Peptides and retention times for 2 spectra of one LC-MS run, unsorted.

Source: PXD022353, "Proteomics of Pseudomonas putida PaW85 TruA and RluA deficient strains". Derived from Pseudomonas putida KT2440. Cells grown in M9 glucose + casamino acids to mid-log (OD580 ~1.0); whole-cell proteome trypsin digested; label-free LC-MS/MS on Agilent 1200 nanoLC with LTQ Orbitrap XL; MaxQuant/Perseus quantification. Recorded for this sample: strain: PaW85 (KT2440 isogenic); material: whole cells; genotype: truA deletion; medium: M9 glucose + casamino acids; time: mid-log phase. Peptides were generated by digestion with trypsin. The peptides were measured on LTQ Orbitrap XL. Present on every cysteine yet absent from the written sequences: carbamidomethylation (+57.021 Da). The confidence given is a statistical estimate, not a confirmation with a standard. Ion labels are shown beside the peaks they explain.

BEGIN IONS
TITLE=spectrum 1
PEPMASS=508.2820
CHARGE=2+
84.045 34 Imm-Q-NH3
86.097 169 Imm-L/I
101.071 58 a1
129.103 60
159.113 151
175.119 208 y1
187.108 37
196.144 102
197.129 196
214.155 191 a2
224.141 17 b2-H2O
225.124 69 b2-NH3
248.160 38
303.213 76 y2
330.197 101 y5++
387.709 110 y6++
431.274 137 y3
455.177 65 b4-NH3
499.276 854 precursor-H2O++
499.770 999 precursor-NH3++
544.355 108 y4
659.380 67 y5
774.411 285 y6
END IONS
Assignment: QLDDIQKR
Confidence: 0.99
Not ruled out: none
RT (min): 39.3

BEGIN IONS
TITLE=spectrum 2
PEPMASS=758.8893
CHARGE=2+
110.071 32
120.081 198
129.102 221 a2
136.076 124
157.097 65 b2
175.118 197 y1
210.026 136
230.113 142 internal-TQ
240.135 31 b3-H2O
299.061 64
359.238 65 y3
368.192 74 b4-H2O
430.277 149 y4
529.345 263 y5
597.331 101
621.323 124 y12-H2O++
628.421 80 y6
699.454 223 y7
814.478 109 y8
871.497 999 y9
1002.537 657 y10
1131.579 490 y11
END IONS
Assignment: VGTQEMGDAVVAALR
Confidence: 0.99
Not ruled out: none
RT (min): 169.0